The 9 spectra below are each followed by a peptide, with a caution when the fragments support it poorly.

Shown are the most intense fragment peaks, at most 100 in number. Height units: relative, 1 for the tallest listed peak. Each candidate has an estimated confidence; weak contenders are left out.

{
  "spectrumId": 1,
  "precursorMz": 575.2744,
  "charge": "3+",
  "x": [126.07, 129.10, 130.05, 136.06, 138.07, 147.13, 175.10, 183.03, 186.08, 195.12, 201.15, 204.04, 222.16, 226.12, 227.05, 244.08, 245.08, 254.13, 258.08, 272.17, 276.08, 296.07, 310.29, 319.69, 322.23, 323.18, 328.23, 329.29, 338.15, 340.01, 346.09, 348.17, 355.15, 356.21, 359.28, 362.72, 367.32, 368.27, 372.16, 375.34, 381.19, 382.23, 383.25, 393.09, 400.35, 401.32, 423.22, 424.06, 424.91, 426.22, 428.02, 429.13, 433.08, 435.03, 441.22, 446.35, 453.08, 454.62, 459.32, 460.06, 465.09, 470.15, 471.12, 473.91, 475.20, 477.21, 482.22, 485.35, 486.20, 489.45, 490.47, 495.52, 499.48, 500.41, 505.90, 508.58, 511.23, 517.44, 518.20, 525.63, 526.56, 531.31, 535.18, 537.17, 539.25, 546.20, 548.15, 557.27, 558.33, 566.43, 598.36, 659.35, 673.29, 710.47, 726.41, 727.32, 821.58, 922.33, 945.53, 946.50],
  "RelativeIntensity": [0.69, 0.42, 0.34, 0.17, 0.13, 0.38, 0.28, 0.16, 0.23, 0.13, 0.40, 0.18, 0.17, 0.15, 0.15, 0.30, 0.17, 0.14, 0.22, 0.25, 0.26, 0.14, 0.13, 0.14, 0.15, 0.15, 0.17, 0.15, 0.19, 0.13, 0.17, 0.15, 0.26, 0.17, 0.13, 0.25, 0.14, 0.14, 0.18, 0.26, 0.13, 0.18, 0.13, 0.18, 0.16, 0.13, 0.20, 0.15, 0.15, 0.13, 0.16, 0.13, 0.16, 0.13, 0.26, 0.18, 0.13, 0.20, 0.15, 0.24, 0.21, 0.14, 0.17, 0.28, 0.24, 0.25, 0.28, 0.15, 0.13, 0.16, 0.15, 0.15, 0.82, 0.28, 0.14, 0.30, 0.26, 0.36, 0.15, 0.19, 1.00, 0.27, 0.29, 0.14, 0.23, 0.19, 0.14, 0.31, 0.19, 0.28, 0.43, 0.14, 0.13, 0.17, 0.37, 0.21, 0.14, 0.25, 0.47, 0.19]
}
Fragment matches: none made
Putative peptide: unidentified

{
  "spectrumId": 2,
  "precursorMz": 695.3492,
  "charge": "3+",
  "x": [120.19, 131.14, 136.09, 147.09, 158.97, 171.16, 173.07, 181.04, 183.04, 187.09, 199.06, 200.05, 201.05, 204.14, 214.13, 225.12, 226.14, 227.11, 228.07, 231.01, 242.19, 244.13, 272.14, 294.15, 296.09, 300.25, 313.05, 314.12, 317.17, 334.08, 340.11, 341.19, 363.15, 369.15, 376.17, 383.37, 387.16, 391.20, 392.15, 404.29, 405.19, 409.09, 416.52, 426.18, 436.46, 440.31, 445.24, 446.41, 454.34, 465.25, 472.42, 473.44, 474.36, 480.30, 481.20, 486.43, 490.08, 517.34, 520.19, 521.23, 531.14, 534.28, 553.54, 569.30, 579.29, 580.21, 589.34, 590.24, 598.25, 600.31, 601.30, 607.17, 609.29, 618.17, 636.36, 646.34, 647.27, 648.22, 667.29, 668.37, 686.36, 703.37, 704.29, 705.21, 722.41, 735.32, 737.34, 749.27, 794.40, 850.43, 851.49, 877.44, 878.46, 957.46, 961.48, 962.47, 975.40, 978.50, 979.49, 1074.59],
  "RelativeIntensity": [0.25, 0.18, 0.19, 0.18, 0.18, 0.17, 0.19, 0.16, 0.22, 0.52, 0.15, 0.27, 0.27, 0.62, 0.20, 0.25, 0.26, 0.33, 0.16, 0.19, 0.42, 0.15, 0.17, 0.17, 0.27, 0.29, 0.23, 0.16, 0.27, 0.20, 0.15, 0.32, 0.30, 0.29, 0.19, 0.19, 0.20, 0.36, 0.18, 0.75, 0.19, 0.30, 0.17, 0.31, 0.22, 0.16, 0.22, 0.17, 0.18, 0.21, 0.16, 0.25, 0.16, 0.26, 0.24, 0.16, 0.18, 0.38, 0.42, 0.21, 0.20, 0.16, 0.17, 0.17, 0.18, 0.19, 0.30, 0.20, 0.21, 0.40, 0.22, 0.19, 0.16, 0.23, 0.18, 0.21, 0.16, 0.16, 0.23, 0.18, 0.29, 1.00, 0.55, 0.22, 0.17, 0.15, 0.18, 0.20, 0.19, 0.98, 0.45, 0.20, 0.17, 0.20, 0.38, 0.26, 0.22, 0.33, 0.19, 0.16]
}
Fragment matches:
mz,ion
147.09,y1 +K
204.14,y2 +G
317.17,y3 +L
404.29,y4 +S
517.34,y5 +L
646.34,y6 +E
703.37,y7 +G
850.43,y8 +F
242.19,b2 +QL
409.09,b3 +S(+79.97)
187.09,y2-17
387.16,y4-17
686.36,y7-17
225.12,b2-17
737.34,b7-98
794.40,b8-98
975.40,b9-18
735.32,b14-98^2
214.13,a2
618.17,b5-17 or b11^2
978.50,y9 or y18^2
120.19,imm F
405.19,y4 13C
704.29,y7 13C
851.49,y8 13C
Putative peptide: QLS(+79.97)PESLGTLQFGELSLGK
Confidence: probable, 95%
Next best: none in contention
Calculated monoisotopic mass: 2083.0239 Da
Precursor error: +0.9 ppm
Explained intensity: 37%
Cleavages seen: 10 of 18
Stretches of unproven order: Q1-L2, P4-Q11

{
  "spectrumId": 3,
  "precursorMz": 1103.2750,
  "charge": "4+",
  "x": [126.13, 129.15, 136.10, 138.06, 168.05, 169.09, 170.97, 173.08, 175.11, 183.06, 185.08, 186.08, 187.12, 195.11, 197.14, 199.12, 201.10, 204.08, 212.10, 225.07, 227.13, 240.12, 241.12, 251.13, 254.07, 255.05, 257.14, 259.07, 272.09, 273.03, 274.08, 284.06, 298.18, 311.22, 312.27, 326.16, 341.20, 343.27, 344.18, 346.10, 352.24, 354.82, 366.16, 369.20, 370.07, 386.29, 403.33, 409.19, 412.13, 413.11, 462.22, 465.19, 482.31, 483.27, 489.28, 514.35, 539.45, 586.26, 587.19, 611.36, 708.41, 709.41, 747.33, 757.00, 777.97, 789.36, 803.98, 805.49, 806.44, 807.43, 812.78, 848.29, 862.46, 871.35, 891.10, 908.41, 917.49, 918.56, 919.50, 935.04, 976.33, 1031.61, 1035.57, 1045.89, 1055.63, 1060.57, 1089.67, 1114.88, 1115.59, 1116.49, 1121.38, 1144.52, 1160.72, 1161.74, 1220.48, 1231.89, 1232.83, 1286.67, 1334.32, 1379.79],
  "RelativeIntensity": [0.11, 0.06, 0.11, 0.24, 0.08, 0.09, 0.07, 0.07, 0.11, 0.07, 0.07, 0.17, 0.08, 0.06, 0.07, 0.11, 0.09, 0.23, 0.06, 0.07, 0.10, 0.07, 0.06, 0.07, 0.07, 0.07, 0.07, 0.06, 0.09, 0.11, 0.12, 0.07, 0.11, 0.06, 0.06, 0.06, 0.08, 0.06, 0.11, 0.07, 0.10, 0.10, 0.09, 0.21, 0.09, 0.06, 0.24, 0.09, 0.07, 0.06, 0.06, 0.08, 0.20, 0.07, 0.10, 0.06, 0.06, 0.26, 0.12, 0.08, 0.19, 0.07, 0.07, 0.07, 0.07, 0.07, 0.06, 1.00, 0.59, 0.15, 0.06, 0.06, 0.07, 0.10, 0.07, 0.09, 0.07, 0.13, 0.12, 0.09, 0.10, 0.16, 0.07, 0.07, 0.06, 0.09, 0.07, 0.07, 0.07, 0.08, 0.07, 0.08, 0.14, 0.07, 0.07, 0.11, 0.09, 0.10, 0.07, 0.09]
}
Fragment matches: none made
Putative peptide: unassigned

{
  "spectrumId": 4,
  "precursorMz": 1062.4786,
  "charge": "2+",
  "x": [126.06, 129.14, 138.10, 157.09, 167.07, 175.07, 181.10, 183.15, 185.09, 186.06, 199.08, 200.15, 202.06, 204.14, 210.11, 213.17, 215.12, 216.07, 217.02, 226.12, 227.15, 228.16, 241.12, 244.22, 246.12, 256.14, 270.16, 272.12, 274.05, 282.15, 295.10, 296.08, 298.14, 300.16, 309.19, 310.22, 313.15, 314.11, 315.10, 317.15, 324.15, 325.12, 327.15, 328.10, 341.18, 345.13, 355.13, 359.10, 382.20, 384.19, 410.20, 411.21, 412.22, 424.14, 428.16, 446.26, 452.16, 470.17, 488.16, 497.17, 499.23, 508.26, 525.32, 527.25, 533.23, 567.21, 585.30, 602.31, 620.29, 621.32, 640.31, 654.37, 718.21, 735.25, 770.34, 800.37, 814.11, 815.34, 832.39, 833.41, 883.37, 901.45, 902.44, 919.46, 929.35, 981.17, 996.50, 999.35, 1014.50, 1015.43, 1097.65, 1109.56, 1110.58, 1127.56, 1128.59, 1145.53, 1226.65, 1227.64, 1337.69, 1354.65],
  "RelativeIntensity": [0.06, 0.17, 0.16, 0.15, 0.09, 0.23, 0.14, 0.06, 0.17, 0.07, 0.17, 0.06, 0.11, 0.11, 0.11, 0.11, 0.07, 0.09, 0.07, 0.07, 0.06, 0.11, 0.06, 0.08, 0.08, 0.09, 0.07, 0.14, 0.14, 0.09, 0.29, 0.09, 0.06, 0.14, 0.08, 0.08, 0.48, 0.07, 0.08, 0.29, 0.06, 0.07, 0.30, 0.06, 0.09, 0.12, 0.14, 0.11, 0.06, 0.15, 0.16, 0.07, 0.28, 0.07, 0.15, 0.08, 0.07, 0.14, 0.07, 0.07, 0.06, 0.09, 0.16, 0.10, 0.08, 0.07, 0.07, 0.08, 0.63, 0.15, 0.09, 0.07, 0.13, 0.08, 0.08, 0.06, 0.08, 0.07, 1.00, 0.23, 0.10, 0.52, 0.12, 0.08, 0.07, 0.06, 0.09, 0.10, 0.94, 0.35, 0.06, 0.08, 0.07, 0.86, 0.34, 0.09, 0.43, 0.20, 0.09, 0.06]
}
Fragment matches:
mz,ion
175.07,y1 +R
317.15,y3 +AA
446.26,y4 +E
533.23,y5 +S
620.29,y6 +S
735.25,y7 +D
832.39,y8 +P
999.35,y9 +S(+79.97)
274.05,b3 +ESG
488.16,b5 +VD
585.30,b6 +P
800.37,b8 +SQ
157.09,y1-18
228.16,y2-18
300.16,y3-17
428.16,y4-18
602.31,y6-18
901.45,y9-98
1014.50,y10-98
1127.56,y11-98
1226.65,y12-98
1354.65,y13-98
199.08,b2-18
256.14,b3-18
355.13,b4-18
470.17,b5-18
567.21,b6-18
345.13,a4
1097.65,a11
246.12,y2 or a3
770.34,y14^2 or y15-98^2
621.32,y6 13C
833.41,y8 13C
902.44,y9-98 13C
1015.43,y10-98 13C
1128.59,y11-98 13C
1227.64,y12-98 13C
Putative peptide: ESGVDPSQVLLS(+79.97)PDSSEAAR
Confidence: secure, 98%
Next best: none in contention
Calculated monoisotopic mass: 2122.9420 Da
Precursor error: +0.3 ppm
Explained intensity: 56%
Cleavages seen: 12 of 19
Stretches of unproven order: E1-G3, V4-D5, S7-Q8, V9-L11

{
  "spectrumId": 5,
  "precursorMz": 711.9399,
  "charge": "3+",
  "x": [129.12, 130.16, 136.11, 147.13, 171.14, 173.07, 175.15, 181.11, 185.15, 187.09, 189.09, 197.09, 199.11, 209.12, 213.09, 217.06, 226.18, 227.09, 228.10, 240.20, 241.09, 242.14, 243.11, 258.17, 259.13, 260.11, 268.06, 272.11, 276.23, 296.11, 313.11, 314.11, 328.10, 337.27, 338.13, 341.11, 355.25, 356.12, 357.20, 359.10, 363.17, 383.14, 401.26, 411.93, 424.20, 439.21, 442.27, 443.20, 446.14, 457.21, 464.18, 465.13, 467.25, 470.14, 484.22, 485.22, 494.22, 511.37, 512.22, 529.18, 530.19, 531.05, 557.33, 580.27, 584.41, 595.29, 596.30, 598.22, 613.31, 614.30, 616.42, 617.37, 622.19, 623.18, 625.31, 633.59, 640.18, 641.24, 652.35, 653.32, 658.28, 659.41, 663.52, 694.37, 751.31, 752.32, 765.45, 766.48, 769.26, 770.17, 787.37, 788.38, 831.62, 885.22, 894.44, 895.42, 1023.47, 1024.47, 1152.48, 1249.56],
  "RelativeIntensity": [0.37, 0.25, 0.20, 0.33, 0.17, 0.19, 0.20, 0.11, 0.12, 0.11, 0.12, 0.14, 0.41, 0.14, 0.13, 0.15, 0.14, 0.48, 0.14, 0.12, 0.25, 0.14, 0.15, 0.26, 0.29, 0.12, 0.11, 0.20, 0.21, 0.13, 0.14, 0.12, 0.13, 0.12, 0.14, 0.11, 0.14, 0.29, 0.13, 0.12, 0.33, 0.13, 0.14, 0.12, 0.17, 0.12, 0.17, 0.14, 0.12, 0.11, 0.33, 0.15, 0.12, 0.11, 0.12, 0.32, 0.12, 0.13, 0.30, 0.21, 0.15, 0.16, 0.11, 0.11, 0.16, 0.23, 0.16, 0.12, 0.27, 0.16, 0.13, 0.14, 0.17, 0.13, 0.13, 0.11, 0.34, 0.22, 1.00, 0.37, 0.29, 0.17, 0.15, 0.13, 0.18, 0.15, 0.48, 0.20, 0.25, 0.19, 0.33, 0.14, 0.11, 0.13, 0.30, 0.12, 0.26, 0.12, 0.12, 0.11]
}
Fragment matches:
mz,ion
147.13,y1 +K
276.23,y2 +E
363.17,y3 +S
464.18,y4 +T
595.29,y5 +M
652.35,y6 +G
765.45,y7 +I
894.44,y8 +E
1023.47,y9 +E
512.22,y9^2
1152.48,y10 +E
1249.56,y11 +P
625.31,y11^2
217.06,b2 +ES
885.22,b7
129.12,y1-18
258.17,y2-18
259.13,y2-17
199.11,b2-18
328.10,b3-18
658.28,b6-98
189.09,a2
653.32,y6 13C
766.48,y7 13C
895.42,y8 13C
1024.47,y9 13C
Putative peptide: ESES(+79.97)DQEPEEEIGMTSEK
Confidence: favoured, 75%
Next best: ES(+79.97)ESDQEPEEEIGMTSEK (outside chance, 20%)
The doubt is over which residue is modified.

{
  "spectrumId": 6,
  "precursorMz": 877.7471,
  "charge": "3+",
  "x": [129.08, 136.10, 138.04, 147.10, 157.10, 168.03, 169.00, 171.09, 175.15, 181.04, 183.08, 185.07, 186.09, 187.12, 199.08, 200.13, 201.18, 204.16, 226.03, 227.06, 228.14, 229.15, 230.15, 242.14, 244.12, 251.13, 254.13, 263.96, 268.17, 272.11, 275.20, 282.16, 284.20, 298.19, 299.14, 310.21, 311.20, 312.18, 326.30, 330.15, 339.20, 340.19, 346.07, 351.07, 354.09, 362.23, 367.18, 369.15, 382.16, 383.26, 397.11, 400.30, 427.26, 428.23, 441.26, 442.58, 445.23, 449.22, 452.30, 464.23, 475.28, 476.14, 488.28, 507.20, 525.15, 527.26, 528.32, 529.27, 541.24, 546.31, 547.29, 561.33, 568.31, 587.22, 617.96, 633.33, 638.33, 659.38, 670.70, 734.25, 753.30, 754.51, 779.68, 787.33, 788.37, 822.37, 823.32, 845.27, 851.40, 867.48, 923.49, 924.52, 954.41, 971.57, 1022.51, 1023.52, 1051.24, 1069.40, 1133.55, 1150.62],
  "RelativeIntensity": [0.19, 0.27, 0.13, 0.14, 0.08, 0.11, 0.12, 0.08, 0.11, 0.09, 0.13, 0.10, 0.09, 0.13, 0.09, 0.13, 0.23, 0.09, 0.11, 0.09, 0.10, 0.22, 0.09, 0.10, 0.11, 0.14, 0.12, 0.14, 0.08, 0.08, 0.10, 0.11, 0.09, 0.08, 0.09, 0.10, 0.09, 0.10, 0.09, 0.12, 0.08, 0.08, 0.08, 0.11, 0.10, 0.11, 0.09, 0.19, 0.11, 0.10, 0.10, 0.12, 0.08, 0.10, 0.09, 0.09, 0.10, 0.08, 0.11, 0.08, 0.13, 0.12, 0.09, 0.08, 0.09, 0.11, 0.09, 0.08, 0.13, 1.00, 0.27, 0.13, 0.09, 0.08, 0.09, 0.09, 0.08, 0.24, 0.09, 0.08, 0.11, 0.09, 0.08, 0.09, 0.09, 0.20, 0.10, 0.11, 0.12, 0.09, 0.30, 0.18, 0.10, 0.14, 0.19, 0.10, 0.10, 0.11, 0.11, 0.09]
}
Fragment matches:
mz,ion
147.10,y1 +K
275.20,y2 +Q
362.23,y3 +S
449.22,y4 +S
546.31,y5 +P
659.38,y6 +L
822.37,y7 +Y
923.49,y8 +T
1022.51,y9 +V
1150.62,y10 +Q
229.15,b2 +DL
330.15,b3 +T
851.40,b7
1069.40,b9 +MS
129.08,y1-18
1133.55,y10-17
312.18,b3-18
527.26,b5-98
753.30,b7-98
845.27,precursor-98^3
136.10,imm Y
547.29,y5 13C
823.32,y7 13C
924.52,y8 13C
1023.52,y9 13C
Putative peptide: DLTQS(+79.97)PEMSPTTIQVTYLPSSQK
Confidence: favoured, 70%
Next best: DLTQSPEMS(+79.97)PTTIQVTYLPSSQK (outside chance, 15%); DLT(+79.97)QSPEMSPTTIQVTYLPSSQK (outside chance, 10%)
The doubt is over which residue is modified.

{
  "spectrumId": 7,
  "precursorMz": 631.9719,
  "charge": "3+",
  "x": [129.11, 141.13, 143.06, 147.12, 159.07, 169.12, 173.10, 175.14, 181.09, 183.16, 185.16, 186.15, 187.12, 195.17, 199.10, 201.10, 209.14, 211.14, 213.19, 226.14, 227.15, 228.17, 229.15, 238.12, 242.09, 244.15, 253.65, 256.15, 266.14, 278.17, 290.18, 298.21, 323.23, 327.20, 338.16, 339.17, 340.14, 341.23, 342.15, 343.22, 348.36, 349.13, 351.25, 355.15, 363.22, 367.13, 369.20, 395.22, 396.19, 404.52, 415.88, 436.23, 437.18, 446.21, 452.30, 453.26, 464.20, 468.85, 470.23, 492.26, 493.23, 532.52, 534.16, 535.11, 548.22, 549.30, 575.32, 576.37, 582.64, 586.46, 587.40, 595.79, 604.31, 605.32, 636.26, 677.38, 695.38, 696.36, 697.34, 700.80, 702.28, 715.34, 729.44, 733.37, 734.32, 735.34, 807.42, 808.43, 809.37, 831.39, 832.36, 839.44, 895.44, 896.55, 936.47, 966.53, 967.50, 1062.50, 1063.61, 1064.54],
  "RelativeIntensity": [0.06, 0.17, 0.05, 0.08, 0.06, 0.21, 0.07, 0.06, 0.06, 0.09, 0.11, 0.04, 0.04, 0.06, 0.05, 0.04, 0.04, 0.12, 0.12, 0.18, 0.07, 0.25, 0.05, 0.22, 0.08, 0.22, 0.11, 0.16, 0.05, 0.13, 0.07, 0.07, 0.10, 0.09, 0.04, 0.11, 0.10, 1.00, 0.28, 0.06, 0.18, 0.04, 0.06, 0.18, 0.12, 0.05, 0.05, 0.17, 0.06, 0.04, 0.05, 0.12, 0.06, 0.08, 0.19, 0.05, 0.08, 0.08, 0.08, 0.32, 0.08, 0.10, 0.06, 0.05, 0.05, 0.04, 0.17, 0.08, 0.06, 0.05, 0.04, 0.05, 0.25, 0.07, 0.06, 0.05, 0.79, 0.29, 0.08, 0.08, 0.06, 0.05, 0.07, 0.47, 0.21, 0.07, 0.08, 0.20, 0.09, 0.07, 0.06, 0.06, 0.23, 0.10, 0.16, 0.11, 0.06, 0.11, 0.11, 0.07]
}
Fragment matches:
mz,ion
147.12,y1 +K
244.15,y2 +P
341.23,y3 +P
470.23,y4 +E
695.38,y6 +PQ
348.36,y6^2
808.43,y7 +L
895.44,y8 +S
966.53,y9 +A
1063.61,y10 +P
532.52,y10^2
729.44,y14^2
159.07,b2 +SA
534.16,b5 +T(+79.97)PP
702.28,b7 +PA
831.39,b8 +E
129.11,y1-18
226.14,y2-18
323.23,y3-18
677.38,y6-18
141.13,b2-18
242.09,b3-98
339.17,b4-98
436.23,b5-98
604.31,b7-98
733.37,b8-98
605.32,b7-98 13C
696.36,y6 13C
734.32,b8-98 13C
809.37,y7 13C
896.55,y8 13C
967.50,y9 13C
1064.54,y10 13C
Putative peptide: SAT(+79.97)PPPAEPASLPQEPPK
Confidence: probable, 85%
Next best: S(+79.97)ATPPPAEPASLPQEPPK (outside chance, 15%)
The doubt is over which residue is modified.
Calculated monoisotopic mass: 1892.8921 Da
Precursor error: +0.9 ppm
Explained intensity: 49%
Cleavages seen: 13 of 17
Stretches of unproven order: S1-A2, T3-P4, P6-A7, P13-Q14

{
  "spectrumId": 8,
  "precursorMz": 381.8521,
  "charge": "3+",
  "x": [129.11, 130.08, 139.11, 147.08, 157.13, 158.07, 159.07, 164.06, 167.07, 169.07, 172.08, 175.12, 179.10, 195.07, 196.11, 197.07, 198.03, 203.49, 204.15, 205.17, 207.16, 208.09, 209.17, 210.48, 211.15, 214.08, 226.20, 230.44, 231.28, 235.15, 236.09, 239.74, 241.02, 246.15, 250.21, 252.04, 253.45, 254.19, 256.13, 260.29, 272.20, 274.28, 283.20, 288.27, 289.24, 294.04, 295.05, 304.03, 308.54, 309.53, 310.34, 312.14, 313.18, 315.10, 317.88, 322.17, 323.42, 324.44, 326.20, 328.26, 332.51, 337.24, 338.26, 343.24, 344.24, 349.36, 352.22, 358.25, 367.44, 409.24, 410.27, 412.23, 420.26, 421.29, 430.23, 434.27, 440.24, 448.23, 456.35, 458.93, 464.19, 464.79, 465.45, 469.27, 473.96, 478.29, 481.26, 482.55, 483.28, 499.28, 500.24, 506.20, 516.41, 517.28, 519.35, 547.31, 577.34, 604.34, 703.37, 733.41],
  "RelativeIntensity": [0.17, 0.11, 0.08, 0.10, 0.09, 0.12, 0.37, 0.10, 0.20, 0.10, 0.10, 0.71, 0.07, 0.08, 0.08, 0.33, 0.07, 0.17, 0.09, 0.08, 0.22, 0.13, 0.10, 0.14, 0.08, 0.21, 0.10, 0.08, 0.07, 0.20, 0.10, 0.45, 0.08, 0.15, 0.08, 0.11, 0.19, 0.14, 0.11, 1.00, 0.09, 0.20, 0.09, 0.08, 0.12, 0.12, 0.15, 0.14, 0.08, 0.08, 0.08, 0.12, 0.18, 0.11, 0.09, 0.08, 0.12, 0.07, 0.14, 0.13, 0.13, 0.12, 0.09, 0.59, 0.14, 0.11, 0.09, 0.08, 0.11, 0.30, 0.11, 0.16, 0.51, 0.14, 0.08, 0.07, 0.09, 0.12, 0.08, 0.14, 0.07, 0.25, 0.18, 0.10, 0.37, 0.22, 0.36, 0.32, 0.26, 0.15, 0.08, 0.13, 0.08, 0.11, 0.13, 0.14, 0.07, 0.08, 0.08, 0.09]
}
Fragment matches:
mz,ion
175.12,y1 +R
246.15,y2 +A
343.24,y3 +P
430.23,y4 +S
313.18,b3 +VGR
547.31,b5 +PH
274.28,b5^2
250.21,y5-98^2
473.96,y9-98^2
129.11,a2
Putative peptide: VGRPHS(+79.97)SPAR
Confidence: uncertain, 55%
Next best: VGRPHSS(+79.97)PAR (uncertain, 45%)
The doubt is over which residue is modified.

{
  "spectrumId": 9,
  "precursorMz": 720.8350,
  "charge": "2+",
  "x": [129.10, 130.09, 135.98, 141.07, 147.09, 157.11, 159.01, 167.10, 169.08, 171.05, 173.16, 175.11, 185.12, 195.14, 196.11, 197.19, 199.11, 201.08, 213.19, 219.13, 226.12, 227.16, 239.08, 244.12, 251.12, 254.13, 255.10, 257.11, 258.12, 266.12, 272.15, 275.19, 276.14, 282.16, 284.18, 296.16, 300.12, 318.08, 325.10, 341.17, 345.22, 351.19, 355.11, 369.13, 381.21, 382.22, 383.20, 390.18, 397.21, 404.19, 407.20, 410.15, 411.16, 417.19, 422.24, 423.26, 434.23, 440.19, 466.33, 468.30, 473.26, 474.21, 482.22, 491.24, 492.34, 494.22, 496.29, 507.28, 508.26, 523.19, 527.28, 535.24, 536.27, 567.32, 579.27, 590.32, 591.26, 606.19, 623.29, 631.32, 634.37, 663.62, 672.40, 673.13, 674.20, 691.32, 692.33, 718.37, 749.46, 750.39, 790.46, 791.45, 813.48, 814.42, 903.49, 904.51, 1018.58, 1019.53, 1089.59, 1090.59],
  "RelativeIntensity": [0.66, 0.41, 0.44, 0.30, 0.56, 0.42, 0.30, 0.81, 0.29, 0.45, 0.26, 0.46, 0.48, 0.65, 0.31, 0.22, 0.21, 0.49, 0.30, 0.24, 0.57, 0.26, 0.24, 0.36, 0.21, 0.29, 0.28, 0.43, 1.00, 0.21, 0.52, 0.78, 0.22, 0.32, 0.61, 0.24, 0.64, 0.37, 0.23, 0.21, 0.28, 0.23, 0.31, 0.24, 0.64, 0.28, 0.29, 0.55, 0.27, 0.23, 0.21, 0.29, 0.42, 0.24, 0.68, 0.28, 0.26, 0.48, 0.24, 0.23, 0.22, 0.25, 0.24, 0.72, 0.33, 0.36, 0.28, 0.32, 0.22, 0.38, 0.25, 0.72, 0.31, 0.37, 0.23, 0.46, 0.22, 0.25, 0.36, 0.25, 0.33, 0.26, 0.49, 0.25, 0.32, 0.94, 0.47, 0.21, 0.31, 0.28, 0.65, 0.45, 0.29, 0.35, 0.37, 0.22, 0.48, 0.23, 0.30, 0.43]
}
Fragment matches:
mz,ion
147.09,y1 +K
275.19,y2 +Q
390.18,y3 +D
491.24,y4 +T
590.32,y5 +V
691.32,y6 +T
790.46,y7 +V
903.49,y8 +L
1018.58,y9 +D
1089.59,y10 +A
129.10,y1-18
473.26,y4-18
474.21,y4-17
157.11,b2-98
254.13,b3-98
325.10,b4-98
440.19,b5-98
591.26,y5 13C
692.33,y6 13C
904.51,y8 13C
1019.53,y9 13C
Putative peptide: SS(+79.97)PADLVTVTDQK
Confidence: favoured, 80%
Next best: S(+79.97)SPADLVTVTDQK (outside chance, 15%)
The doubt is over which residue is modified.

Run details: Species of origin: Mus musculus. Acquisition instrument: Orbitrap Fusion Lumos. Fragment masses are of low resolution, good to about 0.5 m/z.